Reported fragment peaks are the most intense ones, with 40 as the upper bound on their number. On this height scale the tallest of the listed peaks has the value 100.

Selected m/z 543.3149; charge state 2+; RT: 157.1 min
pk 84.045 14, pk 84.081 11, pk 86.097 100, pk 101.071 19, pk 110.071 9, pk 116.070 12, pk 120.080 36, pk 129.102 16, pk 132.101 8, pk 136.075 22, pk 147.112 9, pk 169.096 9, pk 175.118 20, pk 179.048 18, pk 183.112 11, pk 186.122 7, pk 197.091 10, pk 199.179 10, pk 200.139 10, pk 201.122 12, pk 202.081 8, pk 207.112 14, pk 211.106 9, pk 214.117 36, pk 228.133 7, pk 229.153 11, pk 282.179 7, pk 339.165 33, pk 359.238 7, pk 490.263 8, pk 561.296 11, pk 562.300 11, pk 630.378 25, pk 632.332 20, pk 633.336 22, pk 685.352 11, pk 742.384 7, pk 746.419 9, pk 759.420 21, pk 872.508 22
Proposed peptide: VNLEADLLAK
ID confidence: 45%
Next best: VNLEADLIAK (45%)
Precursor neutral mass: 1084.615 Da
Fragment ions under the best match:
84.05: Imm-E-H2O
84.08: Imm-K-NH3
86.10: Imm-L/I
129.10: y1-H2O
147.11: y1
186.12: a2
197.09: b2-NH3
200.14: y2-H2O
201.12: y2-NH3
214.12: b2
630.38: y6
759.42: y7
872.51: y8

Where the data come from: Peptides were produced with trypsin as the protease. Acquisition details: instrument Q Exactive, fragmentation HCD.